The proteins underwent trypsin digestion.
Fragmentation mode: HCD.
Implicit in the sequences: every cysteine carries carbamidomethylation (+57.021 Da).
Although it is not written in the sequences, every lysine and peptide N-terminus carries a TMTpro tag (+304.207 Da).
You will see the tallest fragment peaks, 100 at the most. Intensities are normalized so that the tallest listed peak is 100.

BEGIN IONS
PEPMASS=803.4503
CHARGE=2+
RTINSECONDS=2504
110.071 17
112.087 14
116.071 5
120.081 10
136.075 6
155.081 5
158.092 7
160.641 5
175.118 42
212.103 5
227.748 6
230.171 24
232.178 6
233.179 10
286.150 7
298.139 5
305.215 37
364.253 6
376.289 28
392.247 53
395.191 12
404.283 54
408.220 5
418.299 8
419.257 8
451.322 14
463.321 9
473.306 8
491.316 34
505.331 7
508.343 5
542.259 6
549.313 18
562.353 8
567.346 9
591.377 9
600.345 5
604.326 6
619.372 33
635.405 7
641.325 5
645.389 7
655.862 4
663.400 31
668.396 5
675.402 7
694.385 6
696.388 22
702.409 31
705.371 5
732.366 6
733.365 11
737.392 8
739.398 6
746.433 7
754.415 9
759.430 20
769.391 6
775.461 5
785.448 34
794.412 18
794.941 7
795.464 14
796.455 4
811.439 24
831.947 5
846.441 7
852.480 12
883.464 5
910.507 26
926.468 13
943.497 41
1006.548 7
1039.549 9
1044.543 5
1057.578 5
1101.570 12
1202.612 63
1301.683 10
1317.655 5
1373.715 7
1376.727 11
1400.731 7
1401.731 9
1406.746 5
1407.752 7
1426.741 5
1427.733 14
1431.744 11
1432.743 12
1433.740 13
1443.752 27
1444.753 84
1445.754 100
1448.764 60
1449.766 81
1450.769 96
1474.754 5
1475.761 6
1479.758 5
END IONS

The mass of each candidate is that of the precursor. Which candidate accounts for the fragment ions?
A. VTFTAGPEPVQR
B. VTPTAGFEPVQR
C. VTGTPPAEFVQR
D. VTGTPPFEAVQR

C, VTGTPPAEFVQR. The number of matched b and y ions is 5 for A, 5 for B, 12 for C and 10 for D.

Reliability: 99%
Identified fragments:
112.087 immonium R-NH3
120.081 immonium F
158.092 y1-NH3
175.118 y1
286.150 y2-NH3
298.139 int PAE
305.215 tag ion
376.289 a1
395.191 int PPAE
404.283 b1
505.331 b2
542.259 int PPAEF
549.313 y4
562.353 b3
635.405 a4
641.325 int PPAEFV
645.389 b4-H2O
663.400 b4
732.366 y6-NH3
794.941 parent-NH3(2+)
846.441 y7
926.468 y8-NH3
943.497 y8
1044.543 y9
1057.578 b8
1101.570 y10
1202.612 y11